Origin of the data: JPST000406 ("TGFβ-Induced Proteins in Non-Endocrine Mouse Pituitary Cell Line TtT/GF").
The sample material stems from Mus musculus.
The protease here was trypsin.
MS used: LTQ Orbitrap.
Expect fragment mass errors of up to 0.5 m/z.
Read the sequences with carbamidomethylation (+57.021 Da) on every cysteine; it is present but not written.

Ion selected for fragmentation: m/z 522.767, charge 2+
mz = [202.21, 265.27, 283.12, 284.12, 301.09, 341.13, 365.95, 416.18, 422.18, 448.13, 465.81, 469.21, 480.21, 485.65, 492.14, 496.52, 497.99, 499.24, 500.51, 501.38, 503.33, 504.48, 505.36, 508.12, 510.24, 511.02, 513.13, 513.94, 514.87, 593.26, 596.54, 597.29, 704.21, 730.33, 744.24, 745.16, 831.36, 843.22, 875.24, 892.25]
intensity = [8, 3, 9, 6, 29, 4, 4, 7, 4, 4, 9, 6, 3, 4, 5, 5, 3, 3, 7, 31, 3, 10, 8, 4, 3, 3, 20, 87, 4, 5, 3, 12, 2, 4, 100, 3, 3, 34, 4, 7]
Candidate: NSVFQQGMK[Label:13C(6)] (99%)
Mods: a heavy SILAC label on K9 | Monoisotopic mass: 1043.5165 Da | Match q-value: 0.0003 | Precursor neutral mass: 1043.519 Da | Order not shown by the fragments: G7-M8
Peak assignments:
202.21,b2
283.12,b3-18
301.09,b3
341.13,y3
422.18,y7^2+
448.13,b4
465.81,y8^2+
469.21,y4
513.94,precursor-18^2+
597.29,y5
704.21,b6
744.24,y6
745.16,y6 isotope
843.22,y7
875.24,b8-17
892.25,b8